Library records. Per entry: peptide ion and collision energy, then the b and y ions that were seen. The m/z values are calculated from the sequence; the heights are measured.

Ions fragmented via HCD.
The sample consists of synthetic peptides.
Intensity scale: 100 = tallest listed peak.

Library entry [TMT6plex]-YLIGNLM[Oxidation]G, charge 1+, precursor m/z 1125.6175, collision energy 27
223.075: 2 y2,
336.159: 2 y3,
393.234: 29 b1,
506.318: 60 b2,
507.223: 3 y5,
619.402: 100 b3,
620.307: 7 y6,
676.423: 27 b4,
733.391: 11 y7,
790.466: 51 b5,
903.550: 65 b6,
1050.586: 20 b7

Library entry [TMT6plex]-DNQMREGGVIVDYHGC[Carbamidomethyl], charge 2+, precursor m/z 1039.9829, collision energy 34
179.048: 3 y1,
236.070: 6 y2,
345.197: 19 b1,
373.129: 30 y3,
459.240: 4 b2,
536.192: 10 y4,
587.299: 6 b3,
608.801: 8 b9²⁺,
651.219: 6 y5,
665.343: 11 b10²⁺,
714.877: 7 b11²⁺,
718.339: 4 b4,
750.288: 4 y6,
772.390: 100 b12²⁺,
853.922: 14 b13²⁺,
863.372: 2 y7,
874.440: 2 b5,
922.452: 8 b14²⁺,
950.962: 8 b15²⁺,
1003.483: 3 b6,
1216.594: 3 b9,
1428.747: 2 b11,
1543.774: 28 b12,
1734.769: 2 y15

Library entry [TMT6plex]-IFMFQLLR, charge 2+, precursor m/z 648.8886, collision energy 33
175.119: 100 y1,
288.203: 10 y2,
343.254: 70 b1,
401.287: 6 y3,
490.323: 25 b2,
529.346: 4 y4,
621.363: 44 b3,
676.414: 12 y5,
768.432: 24 b4,
807.455: 17 y6,
896.490: 51 b5,
954.523: 76 y7,
1009.574: 40 b6,
1122.658: 20 b7

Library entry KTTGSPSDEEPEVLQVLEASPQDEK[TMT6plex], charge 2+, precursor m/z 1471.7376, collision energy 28
376.276: 37 y1,
505.318: 100 y2,
620.345: 11 y3,
845.457: 98 y5,
903.405: 24 b9,
932.489: 67 y6,
1003.526: 53 y7,
1132.568: 35 y8,
1234.616: 6 y20²⁺,
1245.652: 43 y9,
1258.543: 13 b12,
1306.642: 4 y22²⁺,
1344.721: 18 y10,
1357.612: 25 b13,
1585.864: 17 y12,
1598.754: 14 b15,
1684.932: 5 y13,
1697.823: 18 b16,
1810.907: 12 b17

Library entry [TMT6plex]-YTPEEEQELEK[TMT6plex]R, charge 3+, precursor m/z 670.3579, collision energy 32
175.119: 35 y1,
266.692: 87 y2²⁺,
331.213: 3 y3²⁺,
387.755: 52 y4²⁺,
393.234: 39 b1,
452.277: 6 y5²⁺,
494.281: 54 b2,
516.306: 65 y6²⁺,
532.377: 9 y2,
580.827: 51 y7²⁺,
645.349: 48 y8²⁺,
661.419: 4 y3,
709.870: 5 y9²⁺,
720.377: 43 b4,
758.396: 100 y10²⁺,
774.503: 6 y4,
808.920: 66 y11²⁺,
849.419: 41 b5,
903.546: 5 y5,
917.977: 45 b11²⁺,
978.462: 33 b6,
1031.605: 3 y6,
1106.520: 7 b7,
1160.647: 2 y7,
1235.563: 16 b8,
1289.690: 2 y8,
1348.647: 3 b9,
1418.732: 1 y9,
1477.690: 13 b10,
1515.785: 4 y10

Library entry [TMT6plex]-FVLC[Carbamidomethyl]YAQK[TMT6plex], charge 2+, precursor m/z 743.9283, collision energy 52
376.276: 13 y1,
377.239: 100 b1,
476.307: 35 b2,
504.334: 4 y2,
575.371: 3 y3,
589.391: 12 b3,
749.422: 4 b4

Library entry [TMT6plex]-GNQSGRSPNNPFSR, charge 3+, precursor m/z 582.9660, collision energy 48
175.119: 100 y1,
253.640: 4 y4²⁺,
262.151: 25 y2,
287.192: 27 b1,
401.235: 62 b2,
409.219: 15 y3,
415.228: 24 b6²⁺,
458.744: 8 b7²⁺,
506.272: 73 y4,
507.270: 19 b8²⁺,
529.293: 42 b3,
564.291: 63 b9²⁺,
609.802: 4 y11²⁺,
616.325: 24 b4,
620.315: 22 y5,
621.313: 81 b10²⁺,
669.839: 5 b11²⁺,
673.347: 21 b5,
734.358: 20 y6,
786.889: 4 b13²⁺,
831.411: 38 y7,
918.443: 21 y8

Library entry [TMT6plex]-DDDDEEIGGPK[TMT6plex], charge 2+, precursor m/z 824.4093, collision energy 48
345.197: 58 b1,
376.276: 30 y1,
460.224: 56 b2,
473.328: 34 y2,
530.350: 16 y3,
575.251: 59 b3,
587.371: 24 y4,
690.278: 100 b4,
700.456: 4 y5,
819.321: 35 b5,
948.363: 23 b6,
1061.447: 2 b7

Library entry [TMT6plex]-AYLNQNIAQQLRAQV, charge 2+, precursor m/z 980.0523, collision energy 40
246.145: 3 y2,
301.207: 100 b1,
317.182: 1 y3,
464.271: 81 b2,
473.283: 9 y4,
577.355: 34 b3,
586.367: 8 y5,
691.398: 28 b4,
714.426: 8 y6,
819.456: 21 b5,
821.965: 4 b12²⁺,
842.484: 7 y7,
913.521: 16 y8,
921.513: 2 b14²⁺,
933.499: 37 b6,
1026.605: 8 y9,
1046.583: 13 b7,
1117.620: 10 b8,
1140.648: 12 y10,
1245.679: 4 b9,
1268.707: 8 y11,
1373.737: 2 b10,
1382.750: 15 y12,
1486.822: 2 b11,
1495.834: 10 y13,
1658.897: 5 y14

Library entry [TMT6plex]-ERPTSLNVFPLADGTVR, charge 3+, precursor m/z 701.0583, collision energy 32
175.119: 16 y1,
414.732: 26 y8²⁺,
432.257: 58 y4,
488.267: 11 y9²⁺,
514.290: 58 b7²⁺,
547.283: 5 y5,
563.825: 74 b8²⁺,
618.321: 21 y6,
637.359: 84 b9²⁺,
685.885: 5 b10²⁺,
731.405: 16 y7,
742.427: 11 b11²⁺,
828.457: 100 y8,
835.459: 26 b13²⁺,
975.526: 21 y9,
1027.573: 11 b7,
1126.642: 11 b8,
1273.710: 11 b9